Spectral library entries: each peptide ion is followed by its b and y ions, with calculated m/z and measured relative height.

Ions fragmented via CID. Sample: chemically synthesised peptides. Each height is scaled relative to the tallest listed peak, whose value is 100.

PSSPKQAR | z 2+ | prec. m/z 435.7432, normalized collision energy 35
175.119 4 y_1
185.092 11 b_2
246.156 4 y_2
249.140 2 b_5^2
251.658 3 y_4^2
272.124 15 b_3
300.185 14 y_5^2
343.701 100 y_6^2
348.687 3 b_7^2
369.177 6 b_4
374.215 14 y_3
387.217 39 y_7^2
502.310 8 y_4
599.362 84 y_5
686.394 37 y_6
696.367 23 b_7
773.426 17 y_7

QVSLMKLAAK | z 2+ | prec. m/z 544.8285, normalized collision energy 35
218.150 5 y_2
228.134 12 b_2
289.187 9 y_3
315.166 4 b_3
344.197 1 b_6^2
387.749 3 y_7^2
400.739 14 b_7^2
402.271 11 y_4
428.250 4 b_4
431.265 14 y_8^2
471.776 11 b_9^2
480.799 12 y_9^2
530.366 18 y_5
559.291 3 b_5
661.407 25 y_6
687.386 1 b_6
774.491 10 y_7
800.470 3 b_7
861.523 100 y_8
871.507 5 b_8
942.544 19 b_9
960.591 6 y_9

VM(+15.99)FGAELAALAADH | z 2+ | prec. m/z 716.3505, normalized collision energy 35
247.111 19 b_2
271.104 4 y_2
334.672 5 y_7^2
342.141 15 y_3
394.180 9 b_3
413.178 33 y_4
451.201 6 b_4
455.735 2 y_9^2
519.764 2 y_11^2
522.238 15 b_5
526.262 30 y_5
593.299 6 y_12^2
597.299 42 y_6
651.281 31 b_6
666.816 13 y_13^2
668.336 53 y_7
764.365 25 b_7
781.420 37 y_8
835.402 25 b_8
906.439 20 b_9
910.463 37 y_9
981.500 17 y_10
1019.523 24 b_10
1038.521 31 y_11
1090.560 14 b_11
1161.597 6 b_12
1185.590 100 y_12
1276.624 15 b_13